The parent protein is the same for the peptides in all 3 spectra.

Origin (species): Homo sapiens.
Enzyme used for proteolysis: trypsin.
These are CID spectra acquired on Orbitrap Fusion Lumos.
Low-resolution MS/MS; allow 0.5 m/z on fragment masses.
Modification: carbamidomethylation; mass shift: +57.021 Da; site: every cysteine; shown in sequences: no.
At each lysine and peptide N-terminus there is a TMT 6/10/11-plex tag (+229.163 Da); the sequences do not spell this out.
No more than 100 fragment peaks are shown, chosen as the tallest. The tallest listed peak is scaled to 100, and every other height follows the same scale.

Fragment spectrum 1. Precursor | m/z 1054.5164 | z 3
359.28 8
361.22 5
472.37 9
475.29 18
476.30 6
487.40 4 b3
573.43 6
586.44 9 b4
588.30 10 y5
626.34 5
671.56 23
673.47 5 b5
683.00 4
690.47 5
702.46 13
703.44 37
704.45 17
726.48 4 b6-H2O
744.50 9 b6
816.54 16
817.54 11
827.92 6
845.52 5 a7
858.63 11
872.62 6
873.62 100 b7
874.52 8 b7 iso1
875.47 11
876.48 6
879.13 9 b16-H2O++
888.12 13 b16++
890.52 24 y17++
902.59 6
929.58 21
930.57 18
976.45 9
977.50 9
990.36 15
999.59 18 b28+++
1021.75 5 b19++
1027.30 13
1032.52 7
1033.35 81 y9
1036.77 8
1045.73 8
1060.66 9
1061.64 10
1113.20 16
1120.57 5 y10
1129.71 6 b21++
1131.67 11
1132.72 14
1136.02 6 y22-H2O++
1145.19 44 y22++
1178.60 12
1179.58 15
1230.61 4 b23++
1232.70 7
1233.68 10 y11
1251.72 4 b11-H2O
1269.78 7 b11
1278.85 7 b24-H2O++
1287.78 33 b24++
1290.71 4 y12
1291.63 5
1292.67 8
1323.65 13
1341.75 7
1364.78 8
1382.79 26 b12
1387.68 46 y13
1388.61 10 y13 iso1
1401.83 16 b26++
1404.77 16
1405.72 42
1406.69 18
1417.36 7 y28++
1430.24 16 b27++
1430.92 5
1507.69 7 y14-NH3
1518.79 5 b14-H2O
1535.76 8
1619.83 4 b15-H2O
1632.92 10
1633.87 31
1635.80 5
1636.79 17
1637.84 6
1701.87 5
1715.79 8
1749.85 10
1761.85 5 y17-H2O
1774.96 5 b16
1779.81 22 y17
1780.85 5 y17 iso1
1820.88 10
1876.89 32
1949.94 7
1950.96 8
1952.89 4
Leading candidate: VSAVSAEPPTTLPGTHPGLSETTNPMGHM[Oxidation], probability 85% or VSAVSAEPPTTLPGTHPGLSETTNPM[Oxidation]GHM, probability 10%
Too few site-determining ions to place the modification firmly.

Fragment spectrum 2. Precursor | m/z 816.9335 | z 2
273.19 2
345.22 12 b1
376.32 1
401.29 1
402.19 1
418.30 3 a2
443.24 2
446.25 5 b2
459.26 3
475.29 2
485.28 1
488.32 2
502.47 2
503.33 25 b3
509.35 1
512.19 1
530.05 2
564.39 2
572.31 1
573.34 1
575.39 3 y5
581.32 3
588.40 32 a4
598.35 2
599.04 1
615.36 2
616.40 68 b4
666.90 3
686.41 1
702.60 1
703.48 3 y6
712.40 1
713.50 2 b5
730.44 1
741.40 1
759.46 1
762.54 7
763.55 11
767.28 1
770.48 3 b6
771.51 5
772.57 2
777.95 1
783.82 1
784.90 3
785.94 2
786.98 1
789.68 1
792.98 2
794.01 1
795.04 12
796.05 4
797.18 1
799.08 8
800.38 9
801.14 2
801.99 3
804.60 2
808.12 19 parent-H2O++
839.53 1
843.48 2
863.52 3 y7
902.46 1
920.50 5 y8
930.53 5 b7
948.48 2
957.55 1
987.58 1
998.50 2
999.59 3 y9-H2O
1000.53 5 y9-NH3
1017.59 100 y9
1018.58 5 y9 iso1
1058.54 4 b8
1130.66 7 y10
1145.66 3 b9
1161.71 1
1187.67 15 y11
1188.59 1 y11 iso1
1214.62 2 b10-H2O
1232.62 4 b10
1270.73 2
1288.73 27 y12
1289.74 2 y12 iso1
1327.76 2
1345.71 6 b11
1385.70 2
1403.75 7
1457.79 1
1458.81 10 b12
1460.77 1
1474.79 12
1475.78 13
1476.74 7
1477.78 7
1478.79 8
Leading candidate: DTGLPGCQSSLLR, probability 99%

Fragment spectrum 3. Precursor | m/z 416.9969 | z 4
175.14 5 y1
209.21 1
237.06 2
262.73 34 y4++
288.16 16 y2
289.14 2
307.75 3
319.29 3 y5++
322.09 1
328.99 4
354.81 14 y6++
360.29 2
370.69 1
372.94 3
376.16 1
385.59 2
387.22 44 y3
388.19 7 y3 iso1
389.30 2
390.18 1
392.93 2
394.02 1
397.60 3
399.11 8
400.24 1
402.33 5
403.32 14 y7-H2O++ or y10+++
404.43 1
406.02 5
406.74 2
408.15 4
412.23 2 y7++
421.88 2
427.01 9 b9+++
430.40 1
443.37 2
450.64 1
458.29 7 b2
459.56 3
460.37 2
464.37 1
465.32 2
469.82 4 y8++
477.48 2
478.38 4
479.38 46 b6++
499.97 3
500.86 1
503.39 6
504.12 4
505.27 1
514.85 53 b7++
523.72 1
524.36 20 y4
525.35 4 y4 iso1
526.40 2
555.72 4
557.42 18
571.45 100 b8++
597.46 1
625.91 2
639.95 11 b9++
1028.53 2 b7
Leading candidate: LDRLDDAIHVLR, probability 99%

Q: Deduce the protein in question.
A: Transcription factor 12 (TCF12, Q99081).

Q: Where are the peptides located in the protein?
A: DTGLPGCQSSLLR (123-135), LDRLDDAIHVLR (404-415), VSAVSAEPPTTLPGTHPGLSETTNPMGHM (654-682).

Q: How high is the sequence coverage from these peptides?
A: Coverage by residue: 54 of 682 (8%).